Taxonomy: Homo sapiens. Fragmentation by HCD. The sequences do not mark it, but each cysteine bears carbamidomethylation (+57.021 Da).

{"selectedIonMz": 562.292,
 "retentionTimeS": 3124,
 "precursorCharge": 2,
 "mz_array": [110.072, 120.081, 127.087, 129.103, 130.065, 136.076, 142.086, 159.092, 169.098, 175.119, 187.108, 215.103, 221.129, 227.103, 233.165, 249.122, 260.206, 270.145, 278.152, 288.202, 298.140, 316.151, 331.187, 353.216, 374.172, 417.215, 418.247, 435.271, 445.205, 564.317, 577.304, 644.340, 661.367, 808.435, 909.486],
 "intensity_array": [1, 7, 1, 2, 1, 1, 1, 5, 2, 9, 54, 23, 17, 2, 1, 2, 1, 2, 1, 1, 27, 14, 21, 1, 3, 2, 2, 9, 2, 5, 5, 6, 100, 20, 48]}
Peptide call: DVTFPEFLR
Confidence in the match: 0.99
Could also be: none
Elemental formula: C53H78N12O15
Monoisotopic mass: 1122.5710 Da
Share of listed intensity explained: 93%
Organism: Homo sapiens
Observed mass: 1122.569 Da
Order taken from the database: D1-V2
Peak labels:
175.12  y1
288.20  y2
435.27  y3
564.32  y4
661.37  y5
331.19  y5^2
808.44  y6
909.49  y7
215.10  b2
316.15  b3
418.25  y3-NH3
644.34  y5-NH3
298.14  b3-H2O
445.21  b4-H2O
187.11  a2
221.13  int TF-CO
227.10  int PE
249.12  int TF
374.17  int FPE
120.08  imm. F